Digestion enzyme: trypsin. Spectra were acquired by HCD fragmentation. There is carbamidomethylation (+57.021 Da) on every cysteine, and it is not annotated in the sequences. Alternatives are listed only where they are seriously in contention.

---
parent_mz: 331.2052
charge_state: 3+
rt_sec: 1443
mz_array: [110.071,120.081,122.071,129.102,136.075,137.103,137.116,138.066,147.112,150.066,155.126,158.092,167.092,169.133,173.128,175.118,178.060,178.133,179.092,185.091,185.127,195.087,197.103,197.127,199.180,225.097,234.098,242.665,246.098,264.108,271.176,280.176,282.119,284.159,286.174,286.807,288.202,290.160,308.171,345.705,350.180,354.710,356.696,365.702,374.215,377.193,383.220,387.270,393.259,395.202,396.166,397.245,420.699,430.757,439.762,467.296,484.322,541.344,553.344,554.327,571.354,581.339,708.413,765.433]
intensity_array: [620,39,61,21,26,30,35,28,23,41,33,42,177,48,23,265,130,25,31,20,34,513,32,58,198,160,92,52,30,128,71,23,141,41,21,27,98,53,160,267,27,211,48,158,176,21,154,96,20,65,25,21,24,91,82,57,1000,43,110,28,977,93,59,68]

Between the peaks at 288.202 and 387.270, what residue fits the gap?
Between the peaks lies a gap of 99.068, matching valine (V), for which the residue mass is 99.068.

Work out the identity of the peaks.
- 175.118: y1 +R
- 288.202: y2 +L
- 387.270: y3 +V
- 484.322: y4 +P
- 242.665: y4++
- 571.354: y5 +S
- 708.413: y6 +H
- 354.710: y6++
- 765.433: y7 +G
- 383.220: y7++
- 439.762: y8++ +L
- 158.092: y1-NH3
- 271.176: y2-NH3
- 467.296: y4-NH3
- 553.344: y5-H2O
- 554.327: y5-NH3
- 345.705: y6-H2O++
- 374.215: y7-H2O++
- 430.757: y8-H2O++
- 199.180: a2
- 167.092: int. GH-CO
- 169.133: int. PV-CO
- 185.091: int. SP
- 195.087: int. GH
- 197.103: int. HS-CO
- 197.127: int. PV
- 225.097: int. HS
- 264.108: int. GHS-H2O
- 282.119: int. GHS
- 284.159: int. SPV
- 308.171: int. LGH
- 395.202: int. LGHS
- 397.245: int. SPVL
- 110.071: imm. H

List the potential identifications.
LLGHSPVLR
Estimated probability: 0.99

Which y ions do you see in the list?
y1, y2, y3, y4, y5, y6, y7 and y8.

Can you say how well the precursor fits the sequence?
By calculation the m/z is 331.2064, which means an error of -3.7 ppm.